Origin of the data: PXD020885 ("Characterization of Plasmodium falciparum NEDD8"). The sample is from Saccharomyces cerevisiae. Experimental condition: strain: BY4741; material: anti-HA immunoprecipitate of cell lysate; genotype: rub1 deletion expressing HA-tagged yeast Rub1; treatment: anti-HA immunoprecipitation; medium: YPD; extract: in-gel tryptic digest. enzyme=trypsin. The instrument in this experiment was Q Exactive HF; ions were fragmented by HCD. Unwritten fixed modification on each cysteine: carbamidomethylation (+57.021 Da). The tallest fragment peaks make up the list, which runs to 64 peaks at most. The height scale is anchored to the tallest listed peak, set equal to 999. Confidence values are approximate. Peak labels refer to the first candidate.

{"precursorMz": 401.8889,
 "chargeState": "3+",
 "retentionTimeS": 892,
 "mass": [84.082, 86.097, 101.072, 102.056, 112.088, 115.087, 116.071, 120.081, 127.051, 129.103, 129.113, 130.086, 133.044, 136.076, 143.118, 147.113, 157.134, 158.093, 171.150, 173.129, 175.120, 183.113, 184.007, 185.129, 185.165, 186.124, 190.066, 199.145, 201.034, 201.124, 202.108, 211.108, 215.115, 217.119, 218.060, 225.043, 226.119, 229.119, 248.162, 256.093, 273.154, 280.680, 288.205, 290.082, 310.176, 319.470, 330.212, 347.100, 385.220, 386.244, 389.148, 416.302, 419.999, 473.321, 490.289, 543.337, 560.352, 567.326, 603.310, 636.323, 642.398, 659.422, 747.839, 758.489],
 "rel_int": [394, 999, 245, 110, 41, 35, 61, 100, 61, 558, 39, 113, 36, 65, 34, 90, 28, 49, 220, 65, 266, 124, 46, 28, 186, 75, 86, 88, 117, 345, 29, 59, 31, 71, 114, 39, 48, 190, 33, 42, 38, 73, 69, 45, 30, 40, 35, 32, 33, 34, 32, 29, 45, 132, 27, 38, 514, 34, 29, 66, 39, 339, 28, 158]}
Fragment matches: y1 = 175.120; y2 = 288.205; y3 = 416.302; y4 = 473.321; y5 = 560.352; y5++ = 280.680; y6 = 659.422; y6++ = 330.212; y7 = 758.489; b2 = 218.060; b3 = 347.100; y1-NH3 = 158.093; y6-NH3 = 642.398; a2 = 190.066; int VV-CO = 171.150; int GK = 186.124; int VV = 199.145; int EV-CO = 201.124; int EV-H2O = 211.108; int EV = 229.119; int SGK = 273.154; int CE = 290.082; int SGKL = 386.244; int CEV = 389.148; immonium K-NH3 = 84.082; immonium L/I = 86.097; immonium E = 102.056; immonium R-NH3 = 112.088; immonium R = 129.113; immonium C(cam) = 133.044
Plausible peptides:
1. GCEVVVSGKLR - 0.99
Mods: only the fixed ones
Elemental formula: C50H90N16O16S
Theoretical neutral mass: 1202.6441 Da
Explained intensity: 64%
Cleavages seen: 9 of 10
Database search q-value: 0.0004
Source protein: Small ribosomal subunit protein uS3 (RPS3, P05750)
Species: Saccharomyces cerevisiae
Neutral mass: 1202.645 Da